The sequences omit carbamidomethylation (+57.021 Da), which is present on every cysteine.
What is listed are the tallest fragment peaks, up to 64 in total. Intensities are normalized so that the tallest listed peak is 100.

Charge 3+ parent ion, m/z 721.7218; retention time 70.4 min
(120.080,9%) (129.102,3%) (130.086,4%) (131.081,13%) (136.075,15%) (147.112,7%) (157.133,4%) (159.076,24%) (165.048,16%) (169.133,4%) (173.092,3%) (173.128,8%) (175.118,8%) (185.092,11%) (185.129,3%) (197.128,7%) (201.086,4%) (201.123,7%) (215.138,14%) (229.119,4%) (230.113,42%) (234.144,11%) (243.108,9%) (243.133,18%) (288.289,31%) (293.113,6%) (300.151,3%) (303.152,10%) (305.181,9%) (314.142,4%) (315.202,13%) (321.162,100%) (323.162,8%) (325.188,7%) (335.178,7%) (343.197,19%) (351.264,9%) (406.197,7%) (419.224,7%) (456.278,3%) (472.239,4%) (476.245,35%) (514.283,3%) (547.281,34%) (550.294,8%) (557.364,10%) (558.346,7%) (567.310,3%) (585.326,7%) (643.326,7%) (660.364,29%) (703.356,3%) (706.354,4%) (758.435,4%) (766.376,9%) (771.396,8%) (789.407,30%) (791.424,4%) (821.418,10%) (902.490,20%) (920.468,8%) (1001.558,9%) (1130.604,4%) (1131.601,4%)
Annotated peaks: 147.11 (y1 +K) | 234.14 (y2 +S) | 305.18 (y3 +A) | 419.22 (y4 +N) | 476.25 (y5 +G) | 547.28 (y6 +A) | 660.36 (y7 +L) | 789.41 (y8 +E) | 902.49 (y9 +L) | 1001.56 (y10 +V) | 1130.60 (y11 +E) | 159.08 (b2 +SA) | 230.11 (b3 +A) | 343.20 (b4 +I) | 456.28 (b5 +L) | 585.33 (b6 +E) | 129.10 (y1-18) | 130.09 (y1-17) | 771.40 (y8-18) | 643.33 (y13-17^2+) | 325.19 (b4-18) | 567.31 (b6-18) | 131.08 (a2) | 315.20 (a4) | 157.13 (int(AI-28)) | 173.09 (int(TA)) | 185.13 (int(AI)) | 197.13 (int(LT-18)) | 201.09 (int(AE)) | 201.12 (int(EV-28)) | 215.14 (int(LT)) | 229.12 (int(EV)) | 243.11 (int(AGN)) | 243.13 (int(LE)) | 293.11 (int(EY)) | 314.14 (int(AGNA)) | 406.20 (int(LEY)) | 136.08 (Imm-Y) | 1131.60 (y11 isotope)
Possible sequences: {"SAAILEYLTAEVLELAGNASK": 0.99}
Modified residues: none; Precursor error: -1.6 ppm; Matched intensity: 61%; Order taken from the database: S1-A2, Y7-A10

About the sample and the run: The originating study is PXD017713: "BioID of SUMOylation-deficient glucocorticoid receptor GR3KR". The sample is from Homo sapiens. Sample details: strain: Flp-In 293 T-REx; material: cells; genotype: BirA*-GR3KR SUMOylation-deficient glucocorticoid receptor (K277,293,703R), tetracycline-inducible; treatment: dexamethasone; time: 6 h; extract: Strep-Tactin biotin pull-down. Enzyme: trypsin. Run on LTQ Orbitrap Elite, fragmented with HCD.